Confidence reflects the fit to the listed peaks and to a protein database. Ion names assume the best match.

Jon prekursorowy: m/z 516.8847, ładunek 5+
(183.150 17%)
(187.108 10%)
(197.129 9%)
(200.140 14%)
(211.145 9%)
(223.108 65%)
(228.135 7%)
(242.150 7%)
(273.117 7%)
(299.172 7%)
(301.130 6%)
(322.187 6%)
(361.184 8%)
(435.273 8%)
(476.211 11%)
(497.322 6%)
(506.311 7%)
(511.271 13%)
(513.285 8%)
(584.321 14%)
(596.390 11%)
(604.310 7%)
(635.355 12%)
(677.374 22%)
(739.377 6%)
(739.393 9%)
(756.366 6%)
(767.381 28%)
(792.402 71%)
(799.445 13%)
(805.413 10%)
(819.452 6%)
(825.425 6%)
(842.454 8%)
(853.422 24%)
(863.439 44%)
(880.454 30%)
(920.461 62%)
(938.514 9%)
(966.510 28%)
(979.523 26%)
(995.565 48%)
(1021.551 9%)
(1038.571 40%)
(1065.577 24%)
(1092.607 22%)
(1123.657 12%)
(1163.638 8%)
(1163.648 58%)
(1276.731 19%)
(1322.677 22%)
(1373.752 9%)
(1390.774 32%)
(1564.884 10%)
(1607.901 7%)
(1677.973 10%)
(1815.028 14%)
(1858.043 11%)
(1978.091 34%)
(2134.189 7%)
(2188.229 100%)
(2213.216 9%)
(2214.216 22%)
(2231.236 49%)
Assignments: -
ID: no reliable match

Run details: Material from Enterobacter cloacae was analysed. Protein cleavage by trypsin. Instrument used: Q Exactive Plus. These are deconvoluted peaks, so an ion of higher charge, the precursor included, can appear at its 1+ m/z.